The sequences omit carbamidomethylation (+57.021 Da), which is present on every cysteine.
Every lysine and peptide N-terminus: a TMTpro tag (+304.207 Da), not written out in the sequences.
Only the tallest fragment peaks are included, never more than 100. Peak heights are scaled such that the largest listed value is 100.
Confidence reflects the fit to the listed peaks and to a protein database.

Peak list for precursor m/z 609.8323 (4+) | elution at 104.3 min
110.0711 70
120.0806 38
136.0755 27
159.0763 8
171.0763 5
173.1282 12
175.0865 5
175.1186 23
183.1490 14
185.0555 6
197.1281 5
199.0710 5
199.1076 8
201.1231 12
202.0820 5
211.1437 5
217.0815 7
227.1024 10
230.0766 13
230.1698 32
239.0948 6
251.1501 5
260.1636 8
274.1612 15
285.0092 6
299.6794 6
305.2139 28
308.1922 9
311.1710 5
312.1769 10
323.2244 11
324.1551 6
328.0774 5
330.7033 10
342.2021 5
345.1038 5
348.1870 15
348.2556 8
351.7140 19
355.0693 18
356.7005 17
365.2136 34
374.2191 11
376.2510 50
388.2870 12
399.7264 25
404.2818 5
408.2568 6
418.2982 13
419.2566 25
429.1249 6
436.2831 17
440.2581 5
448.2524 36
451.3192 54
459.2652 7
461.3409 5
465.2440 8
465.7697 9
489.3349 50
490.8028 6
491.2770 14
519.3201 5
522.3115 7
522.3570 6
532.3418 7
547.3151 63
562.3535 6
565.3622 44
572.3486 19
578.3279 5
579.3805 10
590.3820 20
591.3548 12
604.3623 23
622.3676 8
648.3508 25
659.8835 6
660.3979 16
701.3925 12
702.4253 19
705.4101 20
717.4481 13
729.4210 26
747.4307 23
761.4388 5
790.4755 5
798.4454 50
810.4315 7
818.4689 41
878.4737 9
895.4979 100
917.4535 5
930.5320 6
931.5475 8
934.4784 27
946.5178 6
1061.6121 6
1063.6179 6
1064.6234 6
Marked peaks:
m/z 451.3192: y1
m/z 565.3622: y2
m/z 702.4253: y3
m/z 351.7140: y3(2+)
m/z 408.2568: y4(2+)
m/z 930.5320: y5
m/z 465.7697: y5(2+)
m/z 522.3115: y6(2+)
m/z 622.3676: y8(2+)
m/z 376.2510: b1
m/z 489.3349: b2
m/z 590.3820: b3
m/z 705.4101: b4
m/z 934.4784: b6
m/z 917.4535: b6-NH3
m/z 348.2556: a1
m/z 461.3409: a2
m/z 342.2021: internal ILD
m/z 345.1038: internal DND
m/z 110.0711: immonium H
m/z 305.2139: intact tag
Best match: AITDNDMQSILDLHNK - 0.99
Formula: C92[13C]14H176N24[15N]4O34S
Theoretical neutral mass: 2435.2976 Da
Protein match: Cysteine-rich secretory protein LCCL domain-containing 1 (CRISPLD1, Q9H336)
Protein positions: 56-71
Observed mass: 2435.300 Da
Probably mixed in: NQLSALPPELGNLR (3+), giving y1 175.1186, y4 459.2652, b2 547.3151, y5 572.3486, b3 660.3979, y6 701.3925, b4 747.4307, y7 798.4454, b5 818.4689, y8 895.4979, b6 931.5475

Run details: Sample from Homo sapiens. Proteins were digested with trypsin. Instrument: Orbitrap Exploris 480 (fragmentation by HCD).